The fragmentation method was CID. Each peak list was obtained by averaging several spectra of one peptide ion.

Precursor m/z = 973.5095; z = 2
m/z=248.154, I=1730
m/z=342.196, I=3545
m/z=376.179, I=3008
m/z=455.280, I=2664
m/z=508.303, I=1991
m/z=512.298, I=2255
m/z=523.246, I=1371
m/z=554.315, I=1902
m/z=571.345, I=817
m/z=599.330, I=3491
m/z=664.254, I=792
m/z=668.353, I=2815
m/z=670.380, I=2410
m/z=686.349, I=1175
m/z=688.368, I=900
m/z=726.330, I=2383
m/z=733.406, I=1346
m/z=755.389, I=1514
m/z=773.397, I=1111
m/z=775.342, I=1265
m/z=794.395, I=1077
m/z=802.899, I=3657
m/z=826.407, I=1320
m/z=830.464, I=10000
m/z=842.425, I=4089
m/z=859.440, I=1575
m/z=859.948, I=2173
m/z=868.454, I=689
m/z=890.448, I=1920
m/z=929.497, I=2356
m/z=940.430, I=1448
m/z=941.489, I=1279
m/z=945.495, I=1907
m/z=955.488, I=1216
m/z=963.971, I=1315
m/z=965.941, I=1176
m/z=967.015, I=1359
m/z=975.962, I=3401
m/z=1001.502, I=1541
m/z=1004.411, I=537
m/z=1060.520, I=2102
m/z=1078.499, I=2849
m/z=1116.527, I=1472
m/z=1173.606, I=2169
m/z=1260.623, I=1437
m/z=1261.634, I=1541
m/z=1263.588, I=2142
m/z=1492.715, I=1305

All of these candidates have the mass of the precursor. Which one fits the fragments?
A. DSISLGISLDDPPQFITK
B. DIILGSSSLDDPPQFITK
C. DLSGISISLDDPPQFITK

Answer: B
Matched fragment ions of the b and y series: 12 for A, 18 for B and 13 for C.

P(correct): 99%
Fragment assignments: 248.154 is y2+ +TK; 508.303 is y4+ +FI; 733.406 is y6+ +PQ; 830.464 is y7+ +P; 945.495 is y8+ +D; 1060.520 is y9+ +D; 1173.606 is y10+ +L; 1260.623 is y11+ +S; 802.899 is y15++; 859.440 is y16++ +I; 342.196 is b3+ +DII; 455.280 is b4+ +L; 512.298 is b5+ +G; 599.330 is b6+ +S; 686.349 is b7+ +S; 773.397 is b8+ +S; 1001.502 is b10+ +LD; 1116.527 is b11+ +D; 794.395 is y15-NH3++; 668.353 is b7-H2O+; 755.389 is b8-H2O+; 868.454 is b9-H2O+; 859.948 is y16++ iso1; 1261.634 is y11+ iso1